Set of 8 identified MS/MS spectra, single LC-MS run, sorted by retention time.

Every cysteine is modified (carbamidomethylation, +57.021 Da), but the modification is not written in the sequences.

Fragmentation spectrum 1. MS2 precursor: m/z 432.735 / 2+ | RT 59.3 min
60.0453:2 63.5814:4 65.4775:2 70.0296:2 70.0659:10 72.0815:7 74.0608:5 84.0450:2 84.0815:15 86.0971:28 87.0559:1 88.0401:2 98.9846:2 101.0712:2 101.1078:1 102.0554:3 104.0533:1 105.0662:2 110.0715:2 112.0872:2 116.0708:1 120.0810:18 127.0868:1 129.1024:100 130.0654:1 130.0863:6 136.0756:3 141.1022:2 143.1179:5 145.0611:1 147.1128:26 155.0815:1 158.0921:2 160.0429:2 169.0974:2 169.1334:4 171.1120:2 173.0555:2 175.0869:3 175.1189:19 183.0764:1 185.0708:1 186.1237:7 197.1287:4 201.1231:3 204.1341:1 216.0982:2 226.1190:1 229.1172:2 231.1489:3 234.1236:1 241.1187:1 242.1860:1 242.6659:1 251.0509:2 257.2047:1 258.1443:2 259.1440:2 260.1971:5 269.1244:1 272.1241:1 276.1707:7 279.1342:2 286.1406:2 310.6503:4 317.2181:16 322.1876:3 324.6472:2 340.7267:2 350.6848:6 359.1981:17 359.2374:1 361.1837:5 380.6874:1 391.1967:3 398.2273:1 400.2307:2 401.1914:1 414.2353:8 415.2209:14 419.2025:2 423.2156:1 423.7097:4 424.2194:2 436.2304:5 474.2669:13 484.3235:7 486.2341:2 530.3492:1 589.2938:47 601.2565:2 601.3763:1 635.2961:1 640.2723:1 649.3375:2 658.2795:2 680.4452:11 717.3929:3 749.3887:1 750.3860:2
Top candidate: FKDLADR
Certainty: 95%
Intensity explained: 35%
Cleavages seen: 5 of 6
Fragment assignments: y5+ at 589.2938; L/I immonium at 86.0971; y1+ at 175.1189; F immonium at 120.0810; y6++ at 359.1981; K-NH3 immonium at 84.0815; y4+ at 474.2669; b2+ at 276.1707; y6-NH3++ at 350.6848; y3+ at 361.1837; b3+ at 391.1967; y6+ at 717.3929; precursor-NH3++ at 424.2194; b2-NH3+ at 259.1440; y1-NH3+ at 158.0921; R-NH3 immonium at 112.0872; D immonium at 88.0401; K immonium at 101.1078

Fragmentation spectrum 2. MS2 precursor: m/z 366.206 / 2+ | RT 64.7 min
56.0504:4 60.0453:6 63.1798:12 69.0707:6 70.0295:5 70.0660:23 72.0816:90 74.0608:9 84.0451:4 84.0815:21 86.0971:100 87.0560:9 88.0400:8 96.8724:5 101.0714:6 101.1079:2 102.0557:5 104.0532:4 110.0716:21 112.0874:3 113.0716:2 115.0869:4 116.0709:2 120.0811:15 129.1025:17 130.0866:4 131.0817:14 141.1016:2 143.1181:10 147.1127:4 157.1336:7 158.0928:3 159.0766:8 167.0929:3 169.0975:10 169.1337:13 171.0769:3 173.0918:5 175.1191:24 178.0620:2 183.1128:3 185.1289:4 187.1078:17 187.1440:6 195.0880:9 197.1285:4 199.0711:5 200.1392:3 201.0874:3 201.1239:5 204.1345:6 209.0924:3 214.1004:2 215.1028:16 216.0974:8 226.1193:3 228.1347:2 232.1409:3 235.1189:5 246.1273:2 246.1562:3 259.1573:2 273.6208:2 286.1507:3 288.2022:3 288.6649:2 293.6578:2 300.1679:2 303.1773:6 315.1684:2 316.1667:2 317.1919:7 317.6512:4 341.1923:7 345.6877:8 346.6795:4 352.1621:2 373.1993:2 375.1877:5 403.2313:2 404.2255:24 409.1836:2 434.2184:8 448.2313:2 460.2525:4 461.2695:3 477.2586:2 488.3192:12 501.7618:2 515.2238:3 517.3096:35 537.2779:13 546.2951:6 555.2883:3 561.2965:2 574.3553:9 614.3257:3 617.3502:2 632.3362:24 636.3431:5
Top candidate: VDLSAAR
Certainty: 99%
Intensity explained: 47%
Cleavages seen: 6 of 6
Fragment assignments: L/I immonium at 86.0971; V immonium at 72.0816; y5+ at 517.3096; y4+ at 404.2255; y1+ at 175.1191; y6+ at 632.3362; a2+ at 187.1078; b2+ at 215.1028; int(SA-CO) at 131.0817; D immonium at 88.0400; int(SA) at 159.0766; y3+ at 317.1919; S immonium at 60.0453; int(LS) at 201.1239; y2+ at 246.1562; y1-NH3+ at 158.0928; int(LS-H2O) at 183.1128; R-NH3 immonium at 112.0874; y6-H2O+ at 614.3257; y3-NH3+ at 300.1679; y5++ at 259.1573

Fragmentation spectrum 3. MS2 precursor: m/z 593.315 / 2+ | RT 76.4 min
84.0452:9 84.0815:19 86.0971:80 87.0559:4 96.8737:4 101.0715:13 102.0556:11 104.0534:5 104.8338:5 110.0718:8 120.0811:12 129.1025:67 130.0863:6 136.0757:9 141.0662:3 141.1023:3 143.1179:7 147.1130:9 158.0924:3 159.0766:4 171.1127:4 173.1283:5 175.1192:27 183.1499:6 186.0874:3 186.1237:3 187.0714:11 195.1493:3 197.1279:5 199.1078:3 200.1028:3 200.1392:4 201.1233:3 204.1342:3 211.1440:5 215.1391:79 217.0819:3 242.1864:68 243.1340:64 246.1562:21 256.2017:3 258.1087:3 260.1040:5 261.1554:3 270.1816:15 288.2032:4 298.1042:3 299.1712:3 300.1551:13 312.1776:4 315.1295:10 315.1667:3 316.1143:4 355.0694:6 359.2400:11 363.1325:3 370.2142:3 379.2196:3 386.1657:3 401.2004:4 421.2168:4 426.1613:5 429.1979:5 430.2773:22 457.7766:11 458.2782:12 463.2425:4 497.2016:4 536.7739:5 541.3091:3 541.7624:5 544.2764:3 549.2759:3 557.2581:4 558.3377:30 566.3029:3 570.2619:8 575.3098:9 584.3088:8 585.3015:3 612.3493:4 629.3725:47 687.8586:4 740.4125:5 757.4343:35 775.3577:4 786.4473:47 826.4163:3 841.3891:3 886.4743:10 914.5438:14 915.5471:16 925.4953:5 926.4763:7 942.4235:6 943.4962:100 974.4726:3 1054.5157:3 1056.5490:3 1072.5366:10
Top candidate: LEGEQAQALAR
Certainty: 99%
Intensity explained: 57%
Cleavages seen: 10 of 10
Fragment assignments: y9+ at 943.4962; L/I immonium at 86.0971; a2+ at 215.1391; b2+ at 243.1340; y6+ at 629.3725; y7+ at 757.4343; y5+ at 558.3377; y1+ at 175.1192; y4+ at 430.2773; y2+ at 246.1562; b3+ at 300.1551; Q immonium at 101.0715; y3+ at 359.2400; int(EG) at 187.0714; E immonium at 102.0556; y10+ at 1072.5366; y8+ at 886.4743; int(GEQ) at 315.1295; E-H2O immonium at 84.0452; precursor-H2O++ at 584.3088; y9-NH3+ at 926.4763; b4+ at 429.1979; y7-NH3+ at 740.4125; y10++ at 536.7739; a4+ at 401.2004; int(EG-CO) at 159.0766; int(EGE) at 316.1143; y9-H2O++ at 463.2425; b5+ at 557.2581; y6-NH3+ at 612.3493; int(EGE-H2O) at 298.1042; y7++ at 379.2196; y1-NH3+ at 158.0924; int(GEQA) at 386.1657; y5-NH3+ at 541.3091; int(QA) at 200.1028; int(EQ) at 258.1087

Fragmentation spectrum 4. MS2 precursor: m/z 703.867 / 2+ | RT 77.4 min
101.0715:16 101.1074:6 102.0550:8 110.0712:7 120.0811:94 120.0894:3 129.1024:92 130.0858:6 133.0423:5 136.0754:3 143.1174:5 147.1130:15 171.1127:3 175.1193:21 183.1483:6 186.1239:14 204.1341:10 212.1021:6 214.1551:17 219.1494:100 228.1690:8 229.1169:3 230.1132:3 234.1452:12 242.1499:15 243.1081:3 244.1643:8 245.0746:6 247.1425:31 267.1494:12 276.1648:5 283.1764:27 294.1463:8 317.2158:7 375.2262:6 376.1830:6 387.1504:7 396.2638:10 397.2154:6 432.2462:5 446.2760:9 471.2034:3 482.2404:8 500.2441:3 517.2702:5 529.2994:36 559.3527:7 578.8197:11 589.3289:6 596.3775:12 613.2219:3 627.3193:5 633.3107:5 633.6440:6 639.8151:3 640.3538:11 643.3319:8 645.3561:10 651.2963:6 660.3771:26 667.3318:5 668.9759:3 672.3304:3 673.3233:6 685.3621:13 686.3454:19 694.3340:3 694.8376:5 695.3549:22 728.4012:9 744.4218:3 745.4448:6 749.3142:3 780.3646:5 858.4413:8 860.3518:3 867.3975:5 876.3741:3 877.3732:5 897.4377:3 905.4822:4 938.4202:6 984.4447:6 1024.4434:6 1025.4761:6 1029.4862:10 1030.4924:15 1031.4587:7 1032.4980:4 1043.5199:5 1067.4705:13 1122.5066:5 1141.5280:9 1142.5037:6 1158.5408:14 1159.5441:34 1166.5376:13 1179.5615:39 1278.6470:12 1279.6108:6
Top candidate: KVGGCCSVIAVTR
Certainty: 90%
Intensity explained: 13%
Cleavages seen: 10 of 12
Fragment assignments: y11+ at 1179.5615; precursor-NH3++ at 695.3549; y1+ at 175.1193; y12+ at 1278.6470; y4+ at 446.2760; b2+ at 228.1690; y5+ at 559.3527; y7+ at 745.4448; a1+ at 101.1074; C(cam) immonium at 133.0423; y2+ at 276.1648; y8+ at 905.4822; b10+ at 1032.4980; b7+ at 749.3142; y12++ at 639.8151
Another precursor seems to contribute: FVEGNSQNPGKID [z=2] - b2+ at 247.1425; y3+ at 375.2262; b3+ at 376.1830; y4+ at 432.2462; y5+ at 529.2994; y11+ at 1158.5408

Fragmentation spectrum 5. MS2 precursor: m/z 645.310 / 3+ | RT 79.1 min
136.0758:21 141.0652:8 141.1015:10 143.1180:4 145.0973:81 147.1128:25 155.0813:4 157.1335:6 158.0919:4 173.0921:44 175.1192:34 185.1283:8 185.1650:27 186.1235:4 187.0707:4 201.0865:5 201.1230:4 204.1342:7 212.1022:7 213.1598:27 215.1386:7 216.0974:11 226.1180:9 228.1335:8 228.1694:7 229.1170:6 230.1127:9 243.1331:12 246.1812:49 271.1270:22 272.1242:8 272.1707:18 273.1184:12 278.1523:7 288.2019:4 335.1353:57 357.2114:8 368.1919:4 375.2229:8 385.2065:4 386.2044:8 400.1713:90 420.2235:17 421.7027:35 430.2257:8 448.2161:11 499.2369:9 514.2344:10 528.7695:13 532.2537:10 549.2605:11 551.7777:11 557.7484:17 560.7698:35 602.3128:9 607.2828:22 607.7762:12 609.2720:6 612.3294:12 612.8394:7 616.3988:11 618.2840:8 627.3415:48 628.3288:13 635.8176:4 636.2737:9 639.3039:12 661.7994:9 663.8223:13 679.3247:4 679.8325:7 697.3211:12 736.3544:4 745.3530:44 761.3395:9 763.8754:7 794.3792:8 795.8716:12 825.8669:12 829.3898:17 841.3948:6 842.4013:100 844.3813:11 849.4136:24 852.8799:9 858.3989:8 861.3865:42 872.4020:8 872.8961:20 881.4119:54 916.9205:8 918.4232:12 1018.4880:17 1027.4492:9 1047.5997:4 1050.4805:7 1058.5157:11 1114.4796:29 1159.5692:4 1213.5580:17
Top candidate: TAGNTYLVSGKDM[Oxidation]SSQMK
Certainty: 85%
Intensity explained: 34%
Cleavages seen: 11 of 17
Fragment assignments: a2+ at 145.0973; y16++ at 881.4119; b2+ at 173.0921; y13++ at 745.3530; y10+ at 1114.4796; y1+ at 147.1128; y16-CH4SO++ at 849.4136; y11++ at 607.2828; Y immonium at 136.0758; y16-NH3++ at 872.8961; y10++ at 557.7484; y11+ at 1213.5580; y12++ at 663.8223; precursor-H2O+++ at 639.3039; y14++ at 795.8716; int(GNT) at 273.1184; y15-NH3++ at 844.3813; y9++ at 514.2344; y9+ at 1027.4492; b3+ at 230.1127; int(LVSG) at 357.2114; y17++ at 916.9205; y16-H2O++ at 872.4020; b3-H2O+ at 212.1022; y10-CH4SO+ at 1050.4805; y14-CH4SO++ at 763.8754; y2+ at 278.1523; y13-H2O++ at 736.3544; b2-H2O+ at 155.0813

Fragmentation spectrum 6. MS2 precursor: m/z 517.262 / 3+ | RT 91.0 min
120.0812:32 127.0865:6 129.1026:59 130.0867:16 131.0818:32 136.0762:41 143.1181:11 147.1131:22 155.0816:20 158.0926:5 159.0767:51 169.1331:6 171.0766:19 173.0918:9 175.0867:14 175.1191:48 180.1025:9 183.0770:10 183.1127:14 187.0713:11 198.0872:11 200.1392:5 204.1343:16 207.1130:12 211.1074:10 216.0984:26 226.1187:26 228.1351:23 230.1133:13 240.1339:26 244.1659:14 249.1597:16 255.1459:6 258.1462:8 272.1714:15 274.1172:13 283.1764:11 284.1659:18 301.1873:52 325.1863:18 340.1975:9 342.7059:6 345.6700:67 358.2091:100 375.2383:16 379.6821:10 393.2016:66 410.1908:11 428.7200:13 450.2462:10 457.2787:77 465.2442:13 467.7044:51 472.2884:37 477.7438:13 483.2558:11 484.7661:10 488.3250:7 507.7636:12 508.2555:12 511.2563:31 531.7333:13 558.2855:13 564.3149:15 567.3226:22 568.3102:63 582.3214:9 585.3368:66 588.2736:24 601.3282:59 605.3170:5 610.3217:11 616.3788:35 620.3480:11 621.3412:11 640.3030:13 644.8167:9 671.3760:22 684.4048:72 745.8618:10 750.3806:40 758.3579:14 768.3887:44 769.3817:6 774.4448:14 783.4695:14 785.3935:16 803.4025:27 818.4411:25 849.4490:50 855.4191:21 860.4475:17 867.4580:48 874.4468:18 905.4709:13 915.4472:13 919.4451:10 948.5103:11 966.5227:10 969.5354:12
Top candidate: RDRFDEDGALISR
Certainty: 99%
Intensity explained: 20%
Cleavages seen: 7 of 12
Fragment assignments: y3-NH3+ at 358.2091; b5++ at 345.6700; b7++ at 467.7044; y1+ at 175.1191; y6+ at 616.3788; F immonium at 120.0812; precursor-H2O+++ at 511.2563; b10++ at 588.2736; y8+ at 860.4475; y3+ at 375.2383; b9++ at 531.7333; b6++ at 410.1908; b11++ at 644.8167; y1-NH3+ at 158.0926
Another precursor seems to contribute: EKPQVGEVVQVGPGK [z=3] - y1+ at 147.1131; y2+ at 204.1343; b2+ at 258.1462; y3+ at 301.1873; y5+ at 457.2787; b4+ at 483.2558; b5+ at 582.3214; y6+ at 585.3368; y7+ at 684.4048; b7+ at 768.3887; y8+ at 783.4695; b8+ at 867.4580; b9+ at 966.5227; y10+ at 969.5354

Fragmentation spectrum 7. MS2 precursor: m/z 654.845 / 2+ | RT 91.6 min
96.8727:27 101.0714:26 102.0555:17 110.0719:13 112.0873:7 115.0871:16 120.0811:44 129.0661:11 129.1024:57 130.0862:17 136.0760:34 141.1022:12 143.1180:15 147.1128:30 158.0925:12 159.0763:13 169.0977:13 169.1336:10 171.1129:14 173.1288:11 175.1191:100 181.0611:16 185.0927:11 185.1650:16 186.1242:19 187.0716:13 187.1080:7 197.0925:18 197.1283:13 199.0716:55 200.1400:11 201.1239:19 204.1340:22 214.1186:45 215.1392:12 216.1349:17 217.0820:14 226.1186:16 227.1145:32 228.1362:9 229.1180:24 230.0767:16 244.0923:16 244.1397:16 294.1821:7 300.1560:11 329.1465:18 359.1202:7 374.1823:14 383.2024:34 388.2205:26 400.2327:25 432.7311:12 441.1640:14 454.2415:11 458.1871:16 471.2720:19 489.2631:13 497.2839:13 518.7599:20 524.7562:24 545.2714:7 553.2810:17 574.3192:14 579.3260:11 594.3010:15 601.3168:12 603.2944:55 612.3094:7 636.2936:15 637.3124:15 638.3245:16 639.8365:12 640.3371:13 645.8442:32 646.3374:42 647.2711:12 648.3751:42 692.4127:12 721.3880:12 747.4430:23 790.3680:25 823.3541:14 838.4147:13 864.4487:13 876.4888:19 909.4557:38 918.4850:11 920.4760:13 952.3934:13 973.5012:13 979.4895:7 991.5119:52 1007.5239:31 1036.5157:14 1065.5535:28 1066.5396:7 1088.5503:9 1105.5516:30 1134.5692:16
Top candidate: SRFFNSVAPQR
Certainty: 99%
Intensity explained: 28%
Cleavages seen: 5 of 10
Fragment assignments: y1+ at 175.1191; F immonium at 120.0811; precursor-NH3++ at 646.3374; b8+ at 909.4557; y3-NH3+ at 383.2024; precursor-H2O++ at 645.8442; b2-NH3+ at 227.1145; y9+ at 1065.5535; Q immonium at 101.0714; y3+ at 400.2327; y9-NH3++ at 524.7562; y4+ at 471.2720; b2+ at 244.1397; b10+ at 1134.5692; b3-NH3+ at 374.1823; y6-NH3+ at 640.3371; b7+ at 838.4147; y1-NH3+ at 158.0925; y8+ at 918.4850; y4-NH3+ at 454.2415; R-NH3 immonium at 112.0873

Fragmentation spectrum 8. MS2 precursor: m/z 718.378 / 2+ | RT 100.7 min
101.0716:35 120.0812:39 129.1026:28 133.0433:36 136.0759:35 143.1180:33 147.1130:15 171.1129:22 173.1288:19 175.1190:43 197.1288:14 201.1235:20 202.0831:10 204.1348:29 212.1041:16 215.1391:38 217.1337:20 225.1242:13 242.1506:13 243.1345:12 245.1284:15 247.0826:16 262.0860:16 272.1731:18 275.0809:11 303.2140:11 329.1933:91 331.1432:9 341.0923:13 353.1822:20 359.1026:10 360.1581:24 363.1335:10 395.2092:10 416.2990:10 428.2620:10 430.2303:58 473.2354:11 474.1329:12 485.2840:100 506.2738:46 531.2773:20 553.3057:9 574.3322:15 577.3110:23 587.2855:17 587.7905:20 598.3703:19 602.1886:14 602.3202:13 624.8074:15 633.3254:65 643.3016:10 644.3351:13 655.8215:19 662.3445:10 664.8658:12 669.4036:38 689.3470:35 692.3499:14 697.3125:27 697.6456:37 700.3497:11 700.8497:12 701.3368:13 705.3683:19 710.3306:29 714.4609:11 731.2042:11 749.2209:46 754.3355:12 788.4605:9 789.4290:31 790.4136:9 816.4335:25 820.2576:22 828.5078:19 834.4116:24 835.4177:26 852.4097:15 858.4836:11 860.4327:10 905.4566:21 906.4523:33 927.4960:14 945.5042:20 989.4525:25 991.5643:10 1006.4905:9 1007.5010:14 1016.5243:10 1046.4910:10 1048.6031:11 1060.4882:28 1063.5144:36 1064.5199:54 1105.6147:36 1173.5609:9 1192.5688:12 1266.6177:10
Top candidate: GLCGGYNANIIKR
Certainty: 99%
Intensity explained: 17%
Cleavages seen: 9 of 12
Fragment assignments: y11++ at 633.3254; y1+ at 175.1190; y10+ at 1105.6147; C(cam) immonium at 133.0433; Y immonium at 136.0759; a2+ at 143.1180; b2+ at 171.1129; y7+ at 828.5078; y11-NH3++ at 624.8074; y9+ at 1048.6031; y2+ at 303.2140; y6+ at 714.4609; y3+ at 416.2990; y8+ at 991.5643; y10++ at 553.3057; b3+ at 331.1432

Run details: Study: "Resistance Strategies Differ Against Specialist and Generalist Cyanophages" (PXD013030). Conditions of this sample: organism: Synechococcus; treatment: cyanophage infection. Proteins were subjected to digestion with trypsin. Mass spectrometer: Q Exactive. Fragmentation method: HCD.